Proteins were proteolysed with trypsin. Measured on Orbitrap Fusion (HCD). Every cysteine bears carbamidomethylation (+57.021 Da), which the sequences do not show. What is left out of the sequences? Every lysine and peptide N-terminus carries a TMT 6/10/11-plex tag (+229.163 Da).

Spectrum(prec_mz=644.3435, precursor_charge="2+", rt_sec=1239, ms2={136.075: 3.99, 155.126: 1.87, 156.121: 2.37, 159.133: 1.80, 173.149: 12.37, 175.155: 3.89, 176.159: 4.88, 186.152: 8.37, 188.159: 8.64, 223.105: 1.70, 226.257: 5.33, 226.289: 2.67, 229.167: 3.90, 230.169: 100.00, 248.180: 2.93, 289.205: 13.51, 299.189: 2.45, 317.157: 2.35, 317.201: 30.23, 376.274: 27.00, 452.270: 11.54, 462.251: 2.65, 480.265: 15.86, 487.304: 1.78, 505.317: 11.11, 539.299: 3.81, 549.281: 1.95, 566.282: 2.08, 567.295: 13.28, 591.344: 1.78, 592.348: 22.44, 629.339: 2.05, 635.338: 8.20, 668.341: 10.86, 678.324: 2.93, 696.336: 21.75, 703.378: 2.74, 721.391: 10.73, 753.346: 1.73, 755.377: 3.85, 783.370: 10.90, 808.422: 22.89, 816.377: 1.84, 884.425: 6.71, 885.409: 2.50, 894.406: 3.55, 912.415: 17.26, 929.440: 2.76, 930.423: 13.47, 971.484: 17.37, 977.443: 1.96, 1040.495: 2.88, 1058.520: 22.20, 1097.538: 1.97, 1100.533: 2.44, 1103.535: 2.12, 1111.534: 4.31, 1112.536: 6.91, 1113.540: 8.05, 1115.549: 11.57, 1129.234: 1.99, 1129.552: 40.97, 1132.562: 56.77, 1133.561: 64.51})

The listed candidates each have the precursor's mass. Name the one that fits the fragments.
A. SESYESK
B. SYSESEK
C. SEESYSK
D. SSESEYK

Final answer: B, SYSESEK. For the b and y ions, the match counts are 6 for A, 12 for B, 4 for C and 4 for D.

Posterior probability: 99%
Labelled peaks: 376.274 y1, 505.317 y2, 592.348 y3, 721.391 y4, 808.422 y5, 971.484 y6, 317.201 b1, 480.265 b2, 567.295 b3, 696.336 b4, 783.370 b5, 912.415 b6, 487.304 y2-H2O, 703.378 y4-H2O, 462.251 b2-H2O, 549.281 b3-H2O, 678.324 b4-H2O, 894.406 b6-H2O, 289.205 a1, 452.270 a2, 539.299 a3, 668.341 a4, 755.377 a5, 635.338 prec-H2O++, 136.075 imm Y, 230.169 whole tag